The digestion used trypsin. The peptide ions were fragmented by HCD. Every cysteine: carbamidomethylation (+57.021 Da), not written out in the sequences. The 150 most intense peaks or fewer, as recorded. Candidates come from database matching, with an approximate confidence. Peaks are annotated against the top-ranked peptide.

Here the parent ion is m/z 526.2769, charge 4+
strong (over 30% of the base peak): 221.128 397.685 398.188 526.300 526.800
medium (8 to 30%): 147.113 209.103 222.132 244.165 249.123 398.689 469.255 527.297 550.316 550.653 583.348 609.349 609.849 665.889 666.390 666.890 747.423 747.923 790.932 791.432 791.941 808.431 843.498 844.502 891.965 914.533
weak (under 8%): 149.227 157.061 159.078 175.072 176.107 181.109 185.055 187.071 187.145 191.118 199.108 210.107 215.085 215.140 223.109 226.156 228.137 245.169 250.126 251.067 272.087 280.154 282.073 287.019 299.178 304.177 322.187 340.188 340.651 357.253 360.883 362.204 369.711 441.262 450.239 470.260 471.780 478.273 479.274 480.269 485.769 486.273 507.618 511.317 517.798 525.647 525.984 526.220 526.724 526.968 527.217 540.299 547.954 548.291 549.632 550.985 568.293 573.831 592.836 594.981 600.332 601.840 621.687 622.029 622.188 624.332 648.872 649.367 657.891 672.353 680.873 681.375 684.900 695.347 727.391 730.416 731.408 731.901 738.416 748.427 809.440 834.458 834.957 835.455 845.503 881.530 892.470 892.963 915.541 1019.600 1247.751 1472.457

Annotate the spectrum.
147.113 y1, 221.128 a2, 222.132 a2 isotope, 249.123 b2, 250.126 b2 isotope, 362.204 y4, 573.831 y10 2+, 594.981 y16 3+, 609.349 y11 2+, 609.849 y11 2+ isotope, 665.889 y12 2+, 666.390 y12 2+ isotope, 666.890 y12 2+ 2nd isotope, 738.416 y13-H2O 2+, 747.423 y13 2+, 747.923 y13 2+ isotope, 748.427 y13 2+ 2nd isotope, 790.932 y14 2+, 791.432 y14 2+ isotope, 834.458 y15 2+, 834.957 y15 2+ isotope, 835.455 y15 2+ 2nd isotope, 881.530 y8, 891.965 y16 2+, 892.470 y16 2+ isotope

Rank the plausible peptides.
TFAN[Deamidated]SSYLAQHIRIHSGAK
Estimated confidence: firm

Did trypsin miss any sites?
Missed cleavages: 1; C-terminal to R13.

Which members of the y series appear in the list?
y1, y4, y8, y10, y11, y12, y13, y14, y15 and y16.

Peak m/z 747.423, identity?
The peak at m/z 747.423 comes from y13 2+, that is, the last 13 residues (YLAQHIRIHSGAK), charge 2+.

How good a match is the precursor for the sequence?
The expected m/z is 526.2749, making the error +3.8 ppm.